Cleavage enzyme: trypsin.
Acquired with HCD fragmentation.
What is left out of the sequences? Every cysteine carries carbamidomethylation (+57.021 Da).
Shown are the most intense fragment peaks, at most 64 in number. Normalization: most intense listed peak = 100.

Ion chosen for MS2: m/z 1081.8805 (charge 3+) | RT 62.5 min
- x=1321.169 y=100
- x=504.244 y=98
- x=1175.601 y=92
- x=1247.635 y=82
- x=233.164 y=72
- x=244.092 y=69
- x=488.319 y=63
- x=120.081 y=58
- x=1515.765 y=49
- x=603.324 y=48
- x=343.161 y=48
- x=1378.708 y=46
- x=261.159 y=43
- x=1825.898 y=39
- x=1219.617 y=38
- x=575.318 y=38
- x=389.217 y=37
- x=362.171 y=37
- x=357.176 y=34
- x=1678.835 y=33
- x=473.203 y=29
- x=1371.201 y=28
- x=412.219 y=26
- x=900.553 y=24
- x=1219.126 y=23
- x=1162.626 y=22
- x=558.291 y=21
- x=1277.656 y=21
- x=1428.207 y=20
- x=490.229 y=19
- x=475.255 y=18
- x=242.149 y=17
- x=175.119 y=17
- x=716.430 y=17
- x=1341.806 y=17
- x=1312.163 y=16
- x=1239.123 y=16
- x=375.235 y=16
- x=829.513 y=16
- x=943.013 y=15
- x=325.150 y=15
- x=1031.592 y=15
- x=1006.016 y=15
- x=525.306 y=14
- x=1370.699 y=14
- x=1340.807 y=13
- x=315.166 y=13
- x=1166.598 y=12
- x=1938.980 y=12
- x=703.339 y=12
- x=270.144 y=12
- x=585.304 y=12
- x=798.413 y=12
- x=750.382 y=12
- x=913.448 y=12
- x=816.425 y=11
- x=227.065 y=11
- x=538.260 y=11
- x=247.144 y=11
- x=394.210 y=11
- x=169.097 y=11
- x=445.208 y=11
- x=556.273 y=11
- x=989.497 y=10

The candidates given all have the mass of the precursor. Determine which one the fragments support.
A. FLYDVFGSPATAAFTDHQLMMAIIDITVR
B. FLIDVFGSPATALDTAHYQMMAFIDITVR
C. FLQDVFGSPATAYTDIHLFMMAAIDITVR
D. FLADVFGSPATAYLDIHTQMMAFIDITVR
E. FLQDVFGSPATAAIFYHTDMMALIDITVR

Answer: E (FLQDVFGSPATAAIFYHTDMMALIDITVR).

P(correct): 99%
Annotation: imm. F 120.081 | internal PA 169.097 | y(1) 175.119 | a(2) 233.164 | internal LQ 242.149 | internal QD 244.092 | internal VF 247.144 | b(2) 261.159 | internal PAT 270.144 | internal ATAA 315.166 | internal QDV 343.161 | internal LQD 357.176 | internal DVF 362.171 | y(3) 375.235 | b(3) 389.217 | internal PATAA 412.219 | y(4) 488.319 | internal QDVF 490.229 | b(4) 504.244 | internal PATAAI 525.306 | b(5)-H2O 585.304 | y(6) 716.430 | b(6) 750.382 | y(7) 829.513 | y(8) 900.553 | y(15)²⁺ 913.448 | y(9) 1031.592 | y(10) 1162.626 | y(21)-H2O²⁺ 1166.598 | y(21)²⁺ 1175.601 | y(22)²⁺ 1219.126 | y(23)-NH3²⁺ 1239.123 | y(23)²⁺ 1247.635 | y(11) 1277.656 | y(25)²⁺ 1370.699 | y(25)²⁺ M+1 1371.201 | y(12) 1378.708 | y(26)²⁺ 1428.207 | y(13) 1515.765 | y(14) 1678.835 | y(15) 1825.898 | y(16) 1938.980